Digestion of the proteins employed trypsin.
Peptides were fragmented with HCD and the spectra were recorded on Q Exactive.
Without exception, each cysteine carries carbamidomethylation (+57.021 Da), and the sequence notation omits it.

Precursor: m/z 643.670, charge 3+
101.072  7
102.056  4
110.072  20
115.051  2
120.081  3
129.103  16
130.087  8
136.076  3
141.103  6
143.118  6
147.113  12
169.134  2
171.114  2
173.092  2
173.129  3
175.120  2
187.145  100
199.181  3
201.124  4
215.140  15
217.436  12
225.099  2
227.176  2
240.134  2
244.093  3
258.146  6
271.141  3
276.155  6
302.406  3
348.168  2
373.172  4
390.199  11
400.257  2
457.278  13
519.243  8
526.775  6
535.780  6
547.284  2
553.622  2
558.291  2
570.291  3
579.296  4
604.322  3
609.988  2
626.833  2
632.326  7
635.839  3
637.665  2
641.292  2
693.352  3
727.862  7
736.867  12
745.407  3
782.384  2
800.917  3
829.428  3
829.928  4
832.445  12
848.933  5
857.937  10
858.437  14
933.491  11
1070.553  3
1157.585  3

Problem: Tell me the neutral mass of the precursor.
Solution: It comes to 1927.988 Da, via (m/z − 1.00728) × 3.

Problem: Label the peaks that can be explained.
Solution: 147.113 y1+ +K, 276.155 y2+ +E, 390.199 y3+ +N, 519.243 y4+ +E, 632.326 y5+ +L, 745.407 y6+ +L, 832.445 y7+ +S, 933.491 y8+ +T, 1070.553 y9+ +H, 535.780 y9++, 1157.585 y10+ +S, 579.296 y10++, 635.839 y11++ +L, 693.352 y12++ +D, 736.867 y13++ +S, 857.937 y14++ +K[GG], 609.988 y15+++ +L, 215.140 b2+ +TL, 457.278 b3+ +K[GG], 129.103 y1-H2O+, 130.087 y1-NH3+, 258.146 y2-H2O+, 373.172 y3-NH3+, 526.775 y9-H2O++, 570.291 y10-H2O++, 626.833 y11-H2O++, 727.862 y13-H2O++, 848.933 y14-H2O++, 187.145 a2+, 637.665 precursor-H2O+++, 173.129 internal LS-CO, 199.181 internal LL-CO, 201.124 internal LS, 225.099 internal SH, 227.176 internal LL, 244.093 internal EN, 558.291 internal LK[GG]SD, 102.056 imm E, 110.072 imm H, 858.437 y14++ iso1

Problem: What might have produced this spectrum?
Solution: TLK[GG]SDLSHTSLLENEK [99%]